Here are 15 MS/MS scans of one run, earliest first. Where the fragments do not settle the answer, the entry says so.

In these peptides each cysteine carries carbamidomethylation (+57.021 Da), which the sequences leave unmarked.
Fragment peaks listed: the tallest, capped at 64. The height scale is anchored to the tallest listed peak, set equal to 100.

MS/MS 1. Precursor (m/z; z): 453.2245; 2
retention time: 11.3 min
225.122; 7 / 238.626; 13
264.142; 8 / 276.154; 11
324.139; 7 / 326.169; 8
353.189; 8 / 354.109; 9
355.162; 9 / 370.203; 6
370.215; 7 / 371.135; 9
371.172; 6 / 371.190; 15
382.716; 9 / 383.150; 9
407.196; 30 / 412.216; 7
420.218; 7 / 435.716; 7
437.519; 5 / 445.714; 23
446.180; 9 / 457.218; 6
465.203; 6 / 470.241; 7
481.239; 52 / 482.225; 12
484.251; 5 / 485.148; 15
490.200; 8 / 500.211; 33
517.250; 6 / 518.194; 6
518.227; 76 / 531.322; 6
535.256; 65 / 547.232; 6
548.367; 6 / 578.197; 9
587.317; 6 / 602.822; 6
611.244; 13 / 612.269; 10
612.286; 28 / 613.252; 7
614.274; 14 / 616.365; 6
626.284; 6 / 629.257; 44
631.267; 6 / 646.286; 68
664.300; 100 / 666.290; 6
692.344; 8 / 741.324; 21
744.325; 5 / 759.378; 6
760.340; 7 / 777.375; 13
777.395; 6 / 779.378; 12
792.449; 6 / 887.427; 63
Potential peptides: none found

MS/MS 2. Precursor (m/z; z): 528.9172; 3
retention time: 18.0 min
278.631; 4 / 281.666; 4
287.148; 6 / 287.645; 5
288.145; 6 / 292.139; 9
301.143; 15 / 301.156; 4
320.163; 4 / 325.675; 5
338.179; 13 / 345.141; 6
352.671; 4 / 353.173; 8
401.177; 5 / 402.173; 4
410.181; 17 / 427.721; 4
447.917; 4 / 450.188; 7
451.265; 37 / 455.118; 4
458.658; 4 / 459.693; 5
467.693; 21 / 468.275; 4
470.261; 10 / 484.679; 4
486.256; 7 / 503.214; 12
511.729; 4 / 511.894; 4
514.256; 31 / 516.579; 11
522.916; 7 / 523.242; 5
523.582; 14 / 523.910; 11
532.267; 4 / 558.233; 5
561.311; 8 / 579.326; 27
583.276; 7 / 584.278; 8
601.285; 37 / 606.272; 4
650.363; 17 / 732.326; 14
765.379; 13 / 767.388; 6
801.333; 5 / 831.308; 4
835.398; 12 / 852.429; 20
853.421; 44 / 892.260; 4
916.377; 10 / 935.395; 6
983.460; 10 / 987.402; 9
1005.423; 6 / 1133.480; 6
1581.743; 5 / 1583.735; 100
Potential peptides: no peptide assigned
Several fragments fit a peptide of similar m/z: YRGHSMSDAQLYR, charge 3, m/z 528.59; its peaks: y3+ 451.265, y4+ 579.326, b5+ 601.285, y5+ 650.363, b6+ 732.326, y8+ 983.460, b9+ 1005.423, b10+ 1133.480

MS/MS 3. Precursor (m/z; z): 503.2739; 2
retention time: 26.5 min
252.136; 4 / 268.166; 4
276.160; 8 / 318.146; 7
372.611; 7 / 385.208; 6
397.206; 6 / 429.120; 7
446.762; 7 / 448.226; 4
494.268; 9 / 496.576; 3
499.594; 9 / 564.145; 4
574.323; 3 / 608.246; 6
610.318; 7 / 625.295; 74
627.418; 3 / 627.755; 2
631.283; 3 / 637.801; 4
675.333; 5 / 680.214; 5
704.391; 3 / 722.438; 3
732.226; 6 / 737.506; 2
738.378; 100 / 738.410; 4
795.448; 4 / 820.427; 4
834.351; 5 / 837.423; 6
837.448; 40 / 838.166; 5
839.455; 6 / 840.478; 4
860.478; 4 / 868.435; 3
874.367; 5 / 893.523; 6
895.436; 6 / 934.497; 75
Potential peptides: unassigned

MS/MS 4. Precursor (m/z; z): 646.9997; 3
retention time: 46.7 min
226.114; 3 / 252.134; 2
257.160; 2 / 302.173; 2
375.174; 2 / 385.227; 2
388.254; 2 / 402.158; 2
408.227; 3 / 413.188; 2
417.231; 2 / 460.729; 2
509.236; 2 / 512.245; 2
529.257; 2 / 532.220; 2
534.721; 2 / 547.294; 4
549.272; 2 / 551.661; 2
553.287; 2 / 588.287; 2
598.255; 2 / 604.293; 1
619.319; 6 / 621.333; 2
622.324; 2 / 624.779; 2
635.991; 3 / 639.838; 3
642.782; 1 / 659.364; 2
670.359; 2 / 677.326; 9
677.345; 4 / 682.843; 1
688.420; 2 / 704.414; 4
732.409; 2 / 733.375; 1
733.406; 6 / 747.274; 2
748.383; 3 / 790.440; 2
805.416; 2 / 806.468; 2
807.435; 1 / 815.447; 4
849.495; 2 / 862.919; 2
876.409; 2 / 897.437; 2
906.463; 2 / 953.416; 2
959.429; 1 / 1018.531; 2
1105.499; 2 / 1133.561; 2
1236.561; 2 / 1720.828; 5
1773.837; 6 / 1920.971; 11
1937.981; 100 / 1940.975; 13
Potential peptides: none found
Several fragments fit a peptide of similar m/z: RVEFSITANDKMVNDAK, charge 3, m/z 646.66; its peaks: b5+ 619.319, y6+ 677.326, b6+ 732.409, b9+ 1018.531, b10+ 1133.561, b15+ 1720.828

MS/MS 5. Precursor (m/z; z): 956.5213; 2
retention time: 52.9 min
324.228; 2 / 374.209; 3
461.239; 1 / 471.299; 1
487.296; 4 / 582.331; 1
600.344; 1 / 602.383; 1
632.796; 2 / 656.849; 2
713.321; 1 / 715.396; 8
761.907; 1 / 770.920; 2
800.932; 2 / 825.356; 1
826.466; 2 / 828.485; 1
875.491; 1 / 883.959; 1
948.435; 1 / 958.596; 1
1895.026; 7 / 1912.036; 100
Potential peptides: no reliable match

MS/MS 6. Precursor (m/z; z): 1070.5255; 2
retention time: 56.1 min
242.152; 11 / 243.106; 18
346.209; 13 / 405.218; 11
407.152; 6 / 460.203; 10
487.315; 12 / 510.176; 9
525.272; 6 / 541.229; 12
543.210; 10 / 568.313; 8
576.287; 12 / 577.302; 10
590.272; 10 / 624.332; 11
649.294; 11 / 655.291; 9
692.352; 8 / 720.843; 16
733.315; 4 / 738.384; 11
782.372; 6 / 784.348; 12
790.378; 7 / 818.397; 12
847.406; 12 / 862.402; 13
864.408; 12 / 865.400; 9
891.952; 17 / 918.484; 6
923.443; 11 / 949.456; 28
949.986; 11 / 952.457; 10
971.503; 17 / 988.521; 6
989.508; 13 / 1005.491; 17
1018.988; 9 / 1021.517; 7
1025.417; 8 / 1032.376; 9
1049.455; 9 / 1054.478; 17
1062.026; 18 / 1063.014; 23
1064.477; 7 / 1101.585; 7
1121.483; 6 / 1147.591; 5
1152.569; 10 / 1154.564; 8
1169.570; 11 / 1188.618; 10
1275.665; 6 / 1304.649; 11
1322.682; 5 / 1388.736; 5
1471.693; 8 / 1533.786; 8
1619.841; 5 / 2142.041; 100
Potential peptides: none found

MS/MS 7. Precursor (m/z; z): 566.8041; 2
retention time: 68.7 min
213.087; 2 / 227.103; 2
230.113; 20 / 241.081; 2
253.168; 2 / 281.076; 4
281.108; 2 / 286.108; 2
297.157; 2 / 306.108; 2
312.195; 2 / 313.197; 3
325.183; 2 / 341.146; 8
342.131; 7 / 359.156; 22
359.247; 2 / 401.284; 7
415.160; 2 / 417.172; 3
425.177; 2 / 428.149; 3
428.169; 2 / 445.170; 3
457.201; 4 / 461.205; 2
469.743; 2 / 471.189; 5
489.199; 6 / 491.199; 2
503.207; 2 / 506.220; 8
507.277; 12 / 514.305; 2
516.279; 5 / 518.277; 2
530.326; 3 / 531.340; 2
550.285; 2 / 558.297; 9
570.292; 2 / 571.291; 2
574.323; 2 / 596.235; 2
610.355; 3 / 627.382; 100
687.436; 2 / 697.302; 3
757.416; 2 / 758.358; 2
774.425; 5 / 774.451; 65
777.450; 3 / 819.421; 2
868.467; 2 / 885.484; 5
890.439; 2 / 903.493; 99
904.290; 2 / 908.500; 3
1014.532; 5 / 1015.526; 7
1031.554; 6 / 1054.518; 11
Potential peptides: unidentified

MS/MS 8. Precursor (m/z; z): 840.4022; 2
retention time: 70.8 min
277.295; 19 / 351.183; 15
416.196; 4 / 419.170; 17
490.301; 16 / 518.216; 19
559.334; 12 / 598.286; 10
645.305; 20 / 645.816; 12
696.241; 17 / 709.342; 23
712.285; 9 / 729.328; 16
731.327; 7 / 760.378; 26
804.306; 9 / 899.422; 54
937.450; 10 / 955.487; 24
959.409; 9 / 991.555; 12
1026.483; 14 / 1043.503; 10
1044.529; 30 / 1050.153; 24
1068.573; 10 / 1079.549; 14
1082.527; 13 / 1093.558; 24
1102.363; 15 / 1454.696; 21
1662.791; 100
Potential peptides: unknown

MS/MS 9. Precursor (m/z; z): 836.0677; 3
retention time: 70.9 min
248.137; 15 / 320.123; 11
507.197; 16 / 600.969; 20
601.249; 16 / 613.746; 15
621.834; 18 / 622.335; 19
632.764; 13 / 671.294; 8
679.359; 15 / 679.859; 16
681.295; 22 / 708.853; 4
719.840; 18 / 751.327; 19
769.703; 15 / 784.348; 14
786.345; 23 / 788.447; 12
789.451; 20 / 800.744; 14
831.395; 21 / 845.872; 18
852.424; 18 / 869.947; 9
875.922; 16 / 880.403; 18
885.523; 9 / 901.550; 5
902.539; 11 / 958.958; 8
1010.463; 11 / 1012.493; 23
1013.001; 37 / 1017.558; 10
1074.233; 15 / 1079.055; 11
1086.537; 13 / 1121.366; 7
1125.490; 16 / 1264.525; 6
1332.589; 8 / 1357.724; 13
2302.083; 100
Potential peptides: not identified

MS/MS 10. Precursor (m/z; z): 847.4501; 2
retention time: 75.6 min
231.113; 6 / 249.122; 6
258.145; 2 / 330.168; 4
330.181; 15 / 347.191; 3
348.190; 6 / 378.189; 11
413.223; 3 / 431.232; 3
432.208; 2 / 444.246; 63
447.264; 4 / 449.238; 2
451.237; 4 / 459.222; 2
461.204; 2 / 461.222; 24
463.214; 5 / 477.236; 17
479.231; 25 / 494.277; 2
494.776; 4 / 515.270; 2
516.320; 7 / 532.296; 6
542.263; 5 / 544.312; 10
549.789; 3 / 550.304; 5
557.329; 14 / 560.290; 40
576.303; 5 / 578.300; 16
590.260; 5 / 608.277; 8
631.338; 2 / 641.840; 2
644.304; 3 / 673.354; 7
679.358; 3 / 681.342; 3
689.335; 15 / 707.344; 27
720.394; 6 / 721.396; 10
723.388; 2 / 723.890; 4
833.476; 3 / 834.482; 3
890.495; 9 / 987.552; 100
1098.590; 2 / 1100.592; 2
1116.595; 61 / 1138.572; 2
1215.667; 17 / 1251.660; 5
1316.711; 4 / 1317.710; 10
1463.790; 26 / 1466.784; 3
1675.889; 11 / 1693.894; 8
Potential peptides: no confident match

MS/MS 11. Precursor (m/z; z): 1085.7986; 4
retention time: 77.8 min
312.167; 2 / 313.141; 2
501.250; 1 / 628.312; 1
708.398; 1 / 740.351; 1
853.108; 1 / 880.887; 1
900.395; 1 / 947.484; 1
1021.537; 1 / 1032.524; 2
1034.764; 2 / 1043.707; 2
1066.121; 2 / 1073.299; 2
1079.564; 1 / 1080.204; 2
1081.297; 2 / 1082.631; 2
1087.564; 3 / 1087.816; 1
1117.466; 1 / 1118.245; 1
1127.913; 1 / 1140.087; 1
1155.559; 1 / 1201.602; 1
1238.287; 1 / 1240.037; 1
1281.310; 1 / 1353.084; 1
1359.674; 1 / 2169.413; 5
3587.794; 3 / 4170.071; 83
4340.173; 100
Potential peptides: unknown

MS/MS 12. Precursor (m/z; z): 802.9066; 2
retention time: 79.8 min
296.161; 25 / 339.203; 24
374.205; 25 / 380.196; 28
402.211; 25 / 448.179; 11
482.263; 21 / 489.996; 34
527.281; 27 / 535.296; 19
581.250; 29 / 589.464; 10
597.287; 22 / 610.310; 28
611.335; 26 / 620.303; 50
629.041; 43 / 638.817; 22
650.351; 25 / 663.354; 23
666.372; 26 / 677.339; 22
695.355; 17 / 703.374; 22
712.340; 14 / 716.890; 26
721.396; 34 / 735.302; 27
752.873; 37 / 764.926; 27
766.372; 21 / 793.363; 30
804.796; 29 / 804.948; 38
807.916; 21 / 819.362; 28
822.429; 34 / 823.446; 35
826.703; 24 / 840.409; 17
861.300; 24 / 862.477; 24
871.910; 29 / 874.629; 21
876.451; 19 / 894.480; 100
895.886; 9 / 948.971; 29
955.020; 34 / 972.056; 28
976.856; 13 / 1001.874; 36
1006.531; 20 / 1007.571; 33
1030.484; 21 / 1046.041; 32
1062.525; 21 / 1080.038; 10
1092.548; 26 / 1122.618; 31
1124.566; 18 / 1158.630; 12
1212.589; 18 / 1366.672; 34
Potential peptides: unidentified

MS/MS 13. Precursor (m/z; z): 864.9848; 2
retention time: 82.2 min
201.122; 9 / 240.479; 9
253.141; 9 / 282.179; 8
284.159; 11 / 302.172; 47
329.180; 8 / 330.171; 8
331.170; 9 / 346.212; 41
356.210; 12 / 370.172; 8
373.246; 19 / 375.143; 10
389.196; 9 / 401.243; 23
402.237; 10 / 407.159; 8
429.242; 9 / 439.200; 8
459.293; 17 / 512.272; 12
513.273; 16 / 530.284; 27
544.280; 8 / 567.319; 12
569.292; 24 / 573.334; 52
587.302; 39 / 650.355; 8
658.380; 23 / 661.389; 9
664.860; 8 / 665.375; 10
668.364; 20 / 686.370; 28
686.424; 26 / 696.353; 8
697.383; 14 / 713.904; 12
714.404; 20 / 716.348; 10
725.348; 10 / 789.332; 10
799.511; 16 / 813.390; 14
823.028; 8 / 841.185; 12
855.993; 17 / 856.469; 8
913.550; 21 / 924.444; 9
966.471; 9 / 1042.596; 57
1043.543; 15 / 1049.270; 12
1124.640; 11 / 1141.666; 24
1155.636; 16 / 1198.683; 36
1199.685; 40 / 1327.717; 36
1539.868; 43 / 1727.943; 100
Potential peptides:
1) TSLVEGVENILNLQAK at M+1 (90%)
Peak identities: [(201.122, "y2-NH3+"), (284.159, "b3-H2O+"), (302.172, "b3+"), (329.180, "y3-NH3+"), (346.212, "y3+"), (373.246, "a4+"), (401.243, "b4+"), (459.293, "y4+"), (512.272, "b5-H2O+"), (513.273, "b5-H2O+ isotope"), (530.284, "b5+"), (569.292, "b6-H2O+"), (573.334, "y5+"), (587.302, "b6+"), (658.380, "a7+"), (668.364, "b7-H2O+"), (686.370, "b7+"), (686.424, "y6+"), (713.904, "y13++"), (714.404, "y13++ isotope"), (799.511, "y7+"), (913.550, "y8+"), (1042.596, "y9+"), (1124.640, "y10-NH3+"), (1141.666, "y10+"), (1155.636, "b11+"), (1198.683, "y11+"), (1199.685, "y11+ isotope"), (1327.717, "y12+"), (1539.868, "y14+")]

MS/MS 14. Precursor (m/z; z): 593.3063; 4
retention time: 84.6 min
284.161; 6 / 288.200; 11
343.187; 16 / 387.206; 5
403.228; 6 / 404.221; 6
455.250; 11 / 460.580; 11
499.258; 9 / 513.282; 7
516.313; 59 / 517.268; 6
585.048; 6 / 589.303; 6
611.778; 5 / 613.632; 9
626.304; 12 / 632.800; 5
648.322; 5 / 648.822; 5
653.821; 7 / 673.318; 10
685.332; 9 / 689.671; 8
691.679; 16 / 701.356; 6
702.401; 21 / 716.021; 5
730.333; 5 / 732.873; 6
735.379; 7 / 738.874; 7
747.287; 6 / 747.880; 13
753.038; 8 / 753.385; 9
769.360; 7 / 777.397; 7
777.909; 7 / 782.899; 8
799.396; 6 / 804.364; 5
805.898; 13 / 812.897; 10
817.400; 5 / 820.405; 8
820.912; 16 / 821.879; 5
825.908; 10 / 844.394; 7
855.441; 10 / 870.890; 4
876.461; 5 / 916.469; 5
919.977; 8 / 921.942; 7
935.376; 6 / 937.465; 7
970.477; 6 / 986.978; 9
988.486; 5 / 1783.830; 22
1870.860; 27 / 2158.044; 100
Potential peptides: unknown

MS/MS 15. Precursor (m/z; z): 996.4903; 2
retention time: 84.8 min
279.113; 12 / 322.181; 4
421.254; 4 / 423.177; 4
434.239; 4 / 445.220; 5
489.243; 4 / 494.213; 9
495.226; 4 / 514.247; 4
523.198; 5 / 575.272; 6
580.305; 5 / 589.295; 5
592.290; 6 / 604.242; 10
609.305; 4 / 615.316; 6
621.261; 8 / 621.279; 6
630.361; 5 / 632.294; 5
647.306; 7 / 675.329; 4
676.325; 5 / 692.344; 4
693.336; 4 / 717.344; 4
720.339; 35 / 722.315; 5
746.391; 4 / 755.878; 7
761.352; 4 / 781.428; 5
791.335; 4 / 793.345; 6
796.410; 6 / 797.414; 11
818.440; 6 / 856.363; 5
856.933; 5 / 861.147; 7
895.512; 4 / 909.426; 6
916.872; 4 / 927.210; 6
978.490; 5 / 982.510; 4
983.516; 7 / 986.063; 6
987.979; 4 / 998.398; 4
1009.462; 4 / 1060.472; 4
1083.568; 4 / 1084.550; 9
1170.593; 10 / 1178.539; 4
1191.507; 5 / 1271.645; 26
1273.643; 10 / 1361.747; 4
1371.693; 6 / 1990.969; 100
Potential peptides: no peptide assigned
Several fragments fit a peptide of similar m/z: FMVDQVTSTSVNFNVFR, charge 2, m/z 995.99; its peaks: y3+ 421.254, b6+ 720.339, y6+ 796.410, y8+ 982.510, b9+ 1009.462, y10+ 1170.593, y11+ 1271.645

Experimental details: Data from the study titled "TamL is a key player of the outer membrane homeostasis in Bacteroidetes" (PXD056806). The sample under study is from Flavobacterium johnsoniae. The sample: medium: CYE medium. Peptides were produced with trypsin as the protease. The instrument in this experiment was timsTOF Pro.